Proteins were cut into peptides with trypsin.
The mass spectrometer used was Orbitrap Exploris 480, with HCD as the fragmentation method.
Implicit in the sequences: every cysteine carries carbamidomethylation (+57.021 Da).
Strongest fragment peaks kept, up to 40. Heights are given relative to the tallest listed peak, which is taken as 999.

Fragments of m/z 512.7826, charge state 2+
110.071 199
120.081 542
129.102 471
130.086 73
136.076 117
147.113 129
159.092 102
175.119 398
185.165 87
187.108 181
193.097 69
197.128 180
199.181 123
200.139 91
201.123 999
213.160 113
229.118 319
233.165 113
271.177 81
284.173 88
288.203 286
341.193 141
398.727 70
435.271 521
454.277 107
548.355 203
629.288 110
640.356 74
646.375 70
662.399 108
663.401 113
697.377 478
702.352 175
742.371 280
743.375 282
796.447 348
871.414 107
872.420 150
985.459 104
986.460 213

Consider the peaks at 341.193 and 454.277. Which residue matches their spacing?
Delta = 113.084; match: leucine or isoleucine (L/I) (residue mass 113.084).

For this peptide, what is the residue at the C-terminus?
K = lysine.

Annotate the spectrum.
a2: 201.123
y6: 697.377
y1-H2O: 129.102
y7: 796.447
b2: 229.118
imm(H): 110.071
y3: 341.193
y1: 147.113
y4: 454.277
imm(W): 159.092
y2: 284.173
y5: 640.356
y1-NH3: 130.086
y7++: 398.727

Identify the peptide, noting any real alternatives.
DIVGWIGHK (high)
Probable co-eluting peptide: LLRDEDENLFIR (3+), giving y1 175.119, y2 288.203, y3 435.271, y4 548.355, y5 662.399, b6 742.371, b7 871.414, b8 985.459